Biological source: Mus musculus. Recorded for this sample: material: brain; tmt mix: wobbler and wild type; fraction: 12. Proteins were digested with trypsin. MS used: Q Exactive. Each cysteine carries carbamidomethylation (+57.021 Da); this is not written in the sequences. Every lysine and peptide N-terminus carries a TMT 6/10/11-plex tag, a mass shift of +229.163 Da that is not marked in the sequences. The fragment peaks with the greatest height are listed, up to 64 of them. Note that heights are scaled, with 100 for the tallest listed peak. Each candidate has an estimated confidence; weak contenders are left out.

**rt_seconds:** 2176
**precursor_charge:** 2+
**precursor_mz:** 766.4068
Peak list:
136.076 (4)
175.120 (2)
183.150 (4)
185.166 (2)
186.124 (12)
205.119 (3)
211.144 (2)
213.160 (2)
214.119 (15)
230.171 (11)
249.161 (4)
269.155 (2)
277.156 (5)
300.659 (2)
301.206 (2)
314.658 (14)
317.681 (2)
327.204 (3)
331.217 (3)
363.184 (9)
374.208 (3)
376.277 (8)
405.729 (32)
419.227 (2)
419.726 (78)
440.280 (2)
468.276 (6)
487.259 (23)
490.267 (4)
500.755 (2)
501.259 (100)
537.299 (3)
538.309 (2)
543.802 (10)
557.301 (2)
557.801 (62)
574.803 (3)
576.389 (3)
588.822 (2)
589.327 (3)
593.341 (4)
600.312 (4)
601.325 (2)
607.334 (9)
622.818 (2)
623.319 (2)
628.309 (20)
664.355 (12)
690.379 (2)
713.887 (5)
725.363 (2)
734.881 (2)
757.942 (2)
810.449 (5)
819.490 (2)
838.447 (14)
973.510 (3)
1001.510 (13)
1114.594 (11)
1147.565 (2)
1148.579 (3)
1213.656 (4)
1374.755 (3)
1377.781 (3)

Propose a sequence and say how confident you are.
THCPIYLVNVS
Confidence: 99%

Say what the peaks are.
b6 2+ 501.259; b5 2+ 419.726; b7 2+ 557.801; b3 628.309; internal-VN 214.119; b5 838.447; b6 1001.510; internal-VN-CO 186.124; b9 2+ 664.355; b7 1114.594; cleaved tag 230.171; b8 2+ 607.334; b2 468.276; a5 810.449; b10 2+ 713.887; internal-IY 277.156; imm Y 136.076; internal-PI-CO 183.150; a3 600.312; b8 1213.656; internal-YLVN 490.267; internal-IY-CO 249.161; a6 973.510; internal-LVN 327.204; y2 205.119; internal-PIY 374.208; b1 331.217; internal-LV 213.160; internal-LV-CO 185.166; b4 725.363; a2 440.280; internal-PI 211.144